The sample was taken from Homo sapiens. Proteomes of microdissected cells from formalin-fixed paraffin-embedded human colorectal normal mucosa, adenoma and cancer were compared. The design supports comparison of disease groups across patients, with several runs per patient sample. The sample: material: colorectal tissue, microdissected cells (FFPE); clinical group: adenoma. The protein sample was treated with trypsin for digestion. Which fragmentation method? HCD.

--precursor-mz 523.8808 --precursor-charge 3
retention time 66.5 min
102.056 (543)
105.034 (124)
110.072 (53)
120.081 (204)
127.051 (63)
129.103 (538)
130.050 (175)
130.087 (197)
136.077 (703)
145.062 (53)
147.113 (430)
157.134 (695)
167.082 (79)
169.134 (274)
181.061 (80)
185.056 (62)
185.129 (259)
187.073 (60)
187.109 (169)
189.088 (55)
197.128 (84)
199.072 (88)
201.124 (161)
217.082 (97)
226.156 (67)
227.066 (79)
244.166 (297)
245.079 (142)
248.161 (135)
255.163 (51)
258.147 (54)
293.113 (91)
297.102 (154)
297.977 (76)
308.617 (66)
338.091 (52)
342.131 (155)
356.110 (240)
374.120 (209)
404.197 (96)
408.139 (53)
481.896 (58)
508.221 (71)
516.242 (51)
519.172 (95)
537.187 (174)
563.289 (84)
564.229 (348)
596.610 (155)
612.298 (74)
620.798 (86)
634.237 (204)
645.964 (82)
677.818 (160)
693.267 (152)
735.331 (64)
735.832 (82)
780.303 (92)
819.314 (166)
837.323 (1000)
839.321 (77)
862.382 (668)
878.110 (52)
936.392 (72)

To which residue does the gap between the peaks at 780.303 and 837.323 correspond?
Gap of 57.020 observed, consistent with residue mass 57.021 for glycine (G).

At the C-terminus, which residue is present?
K (lysine).

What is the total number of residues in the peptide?
A total of 13 residues.

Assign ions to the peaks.
m/z 102.056: a1+
m/z 127.051: GS-H2O internal
m/z 129.103: y1-H2O+
m/z 130.087: y1-NH3+
m/z 136.077: Y immonium
m/z 145.062: GS internal
m/z 147.113: y1+
m/z 169.134: PV-CO internal
m/z 197.128: PV internal
m/z 217.082: a2+
m/z 226.156: y2-H2O+
m/z 227.066: b2-H2O+
m/z 244.166: y2+
m/z 245.079: b2+
m/z 293.113: EY internal
m/z 356.110: b3-H2O+
m/z 374.120: b3+
m/z 404.197: y3+
m/z 408.139: DEY internal
m/z 508.221: y9-H2O++
m/z 519.172: b4-H2O+
m/z 537.187: b4+
m/z 564.229: y4+
m/z 634.237: b5+
m/z 693.267: y5+
m/z 780.303: y6+
m/z 819.314: y7-H2O+
m/z 837.323: y7+
m/z 936.392: y8+

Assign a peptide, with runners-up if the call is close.
EDEYPVGSEC[Carbamidomethyl]C[Carbamidomethyl]PK, 99%

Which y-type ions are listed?
y1, y2, y3, y4, y5, y6, y7 and y8.